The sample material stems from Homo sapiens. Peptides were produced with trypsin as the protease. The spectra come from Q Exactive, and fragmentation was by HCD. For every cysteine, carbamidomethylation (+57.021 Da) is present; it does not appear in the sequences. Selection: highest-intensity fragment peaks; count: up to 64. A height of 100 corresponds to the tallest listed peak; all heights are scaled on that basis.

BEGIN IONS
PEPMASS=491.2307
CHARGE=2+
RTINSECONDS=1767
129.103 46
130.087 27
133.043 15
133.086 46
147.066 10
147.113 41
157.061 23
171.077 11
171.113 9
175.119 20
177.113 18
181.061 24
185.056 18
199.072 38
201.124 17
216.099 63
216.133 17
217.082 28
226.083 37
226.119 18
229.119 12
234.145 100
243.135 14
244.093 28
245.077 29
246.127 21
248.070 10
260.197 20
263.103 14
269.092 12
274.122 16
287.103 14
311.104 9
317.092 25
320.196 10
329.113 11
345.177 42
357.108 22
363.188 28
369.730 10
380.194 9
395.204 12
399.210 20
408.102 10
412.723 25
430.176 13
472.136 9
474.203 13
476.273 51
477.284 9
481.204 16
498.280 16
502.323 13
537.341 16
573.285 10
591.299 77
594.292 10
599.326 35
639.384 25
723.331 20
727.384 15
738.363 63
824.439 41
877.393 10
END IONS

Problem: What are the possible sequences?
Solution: NEFN(+0.98)LESK, very strong, 99%

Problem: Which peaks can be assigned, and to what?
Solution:
* 129.103 = y1-H2O
* 130.087 = y1-NH3
* 147.113 = y1
* 216.099 = a2
* 216.133 = y2-H2O
* 226.083 = b2-H2O
* 234.145 = y2
* 244.093 = b2
* 345.177 = y3-H2O
* 363.188 = y3
* 476.273 = y4
* 573.285 = y5-H2O
* 591.299 = y5
* 738.363 = y6

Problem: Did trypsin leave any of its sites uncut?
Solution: There are none.

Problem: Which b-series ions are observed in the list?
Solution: b2.